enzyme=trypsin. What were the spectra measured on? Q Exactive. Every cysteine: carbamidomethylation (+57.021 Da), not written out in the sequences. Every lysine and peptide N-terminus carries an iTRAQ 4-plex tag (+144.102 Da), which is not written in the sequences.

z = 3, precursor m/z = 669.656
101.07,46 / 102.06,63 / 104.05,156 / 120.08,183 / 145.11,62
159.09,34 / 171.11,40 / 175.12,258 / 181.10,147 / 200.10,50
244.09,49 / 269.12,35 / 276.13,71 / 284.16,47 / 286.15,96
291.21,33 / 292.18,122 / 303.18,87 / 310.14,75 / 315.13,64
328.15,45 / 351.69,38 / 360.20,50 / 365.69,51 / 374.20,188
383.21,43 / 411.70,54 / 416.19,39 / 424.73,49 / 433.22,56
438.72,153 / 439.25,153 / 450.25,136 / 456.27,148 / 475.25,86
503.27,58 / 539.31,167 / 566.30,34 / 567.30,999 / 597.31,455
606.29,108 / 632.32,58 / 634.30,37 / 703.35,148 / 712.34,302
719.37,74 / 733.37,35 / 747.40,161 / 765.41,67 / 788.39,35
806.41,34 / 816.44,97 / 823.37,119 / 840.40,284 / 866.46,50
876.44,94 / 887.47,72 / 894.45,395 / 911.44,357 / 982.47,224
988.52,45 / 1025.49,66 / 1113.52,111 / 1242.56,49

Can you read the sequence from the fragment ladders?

The precursor appears at m/z 669.656 with charge 3+; its neutral mass is 2005.946 Da.

y series, read from the C-terminus, starting from water plus a proton (19.018):
y1 175.12: +156.10 = R
y2 303.18: +128.06 = Q
y3 450.25: +147.07 = F
y4 597.31: +147.06 = F
y5 712.34: +115.03 = D
y6 840.40: +128.06 = Q
y7 911.44: +71.04 = A
y8 982.47: +71.03 = A
y9 1113.52: +131.05 = M
y10 1242.56: +129.04 = E
What is left from the last y ion to MH+: 764.39 = an open gap

From the N-terminus, the b series, with one proton (1.007) as its origin:
b1 292.18: +291.17 = F with the terminal +144.10
b2 439.25: +147.07 = F
b3 567.30: +128.05 = Q
b5 765.41: +198.11 = a mass that would fit P + T
b6 894.45: +129.04 = E
b7 1025.49: +131.04 = M

Together the steps give FFQ[198.11]EMAAQDFFQR, with each open stretch written as its mass.

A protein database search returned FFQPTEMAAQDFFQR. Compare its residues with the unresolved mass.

198.11 Da is PT, whose residues add up to 198.100.
The peptide's calculated mass is 2005.948 Da.

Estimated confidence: 0.99
Assignments:
  567.30 b3
  597.31 y4
  894.45 b6
  911.44 y7
  712.34 y5
  840.40 y6
  175.12 y1
  982.47 y8
  120.08 imm F
  539.31 a3
  747.40 b5-H2O
  104.05 imm M
  439.25 b2
  450.25 y3
  292.18 b1
  823.37 y6-NH3
  1113.52 y9
  286.15 y2-NH3
  876.44 b6-H2O
  303.18 y2
  310.14 PTE-H2O internal
  276.13 FQ internal
  765.41 b5
  1025.49 b7
  315.13 AQD internal
  102.06 imm E
  145.11 whole tag
  433.22 y3-NH3
  411.70 y6-H2O(2+)
  200.10 AQ internal
  866.46 a6
  244.09 QD internal
  1242.56 y10
  101.07 imm Q
  328.15 PTE internal